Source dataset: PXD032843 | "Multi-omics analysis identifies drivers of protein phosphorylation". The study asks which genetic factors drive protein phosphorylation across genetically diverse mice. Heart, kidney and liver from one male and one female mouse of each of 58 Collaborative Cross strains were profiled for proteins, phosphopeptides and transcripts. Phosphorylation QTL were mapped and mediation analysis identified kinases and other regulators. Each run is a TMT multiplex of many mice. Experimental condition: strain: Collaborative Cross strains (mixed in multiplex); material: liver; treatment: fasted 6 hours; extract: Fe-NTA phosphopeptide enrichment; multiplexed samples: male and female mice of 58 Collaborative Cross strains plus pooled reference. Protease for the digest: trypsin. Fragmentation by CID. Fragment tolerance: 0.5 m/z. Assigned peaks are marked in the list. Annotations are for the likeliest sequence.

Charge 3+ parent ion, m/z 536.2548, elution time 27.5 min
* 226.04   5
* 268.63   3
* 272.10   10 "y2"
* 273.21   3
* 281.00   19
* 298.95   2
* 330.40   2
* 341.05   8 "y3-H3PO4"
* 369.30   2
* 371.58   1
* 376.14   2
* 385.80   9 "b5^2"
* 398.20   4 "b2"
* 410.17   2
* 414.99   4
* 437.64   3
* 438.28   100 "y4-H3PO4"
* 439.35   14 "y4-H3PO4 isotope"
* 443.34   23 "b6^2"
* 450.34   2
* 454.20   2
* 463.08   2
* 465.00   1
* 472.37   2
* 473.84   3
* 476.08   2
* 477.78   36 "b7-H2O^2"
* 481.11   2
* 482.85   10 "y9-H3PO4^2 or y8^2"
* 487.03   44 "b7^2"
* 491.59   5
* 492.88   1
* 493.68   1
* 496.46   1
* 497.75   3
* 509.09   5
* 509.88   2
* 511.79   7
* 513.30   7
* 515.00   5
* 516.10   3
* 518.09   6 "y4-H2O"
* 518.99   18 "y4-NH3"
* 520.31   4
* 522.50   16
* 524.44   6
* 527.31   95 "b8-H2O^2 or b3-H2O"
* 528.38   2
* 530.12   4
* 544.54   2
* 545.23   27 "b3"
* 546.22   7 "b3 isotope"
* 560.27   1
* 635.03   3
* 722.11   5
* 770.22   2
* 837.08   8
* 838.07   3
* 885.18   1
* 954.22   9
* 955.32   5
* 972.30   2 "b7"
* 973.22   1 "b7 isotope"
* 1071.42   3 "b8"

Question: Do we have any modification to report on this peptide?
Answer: Reportable modification: yes; a TMT 6/10/11-plex tag on the N-terminus, oxidation on M3 and phosphorylation on S10.

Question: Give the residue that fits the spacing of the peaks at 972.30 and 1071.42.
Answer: Measured gap 99.12 versus residue mass 99.07: a match to valine (V).

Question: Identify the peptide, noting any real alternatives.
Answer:
* (tmt)-PAM(ox)PQDSVPS(ph)PR | very high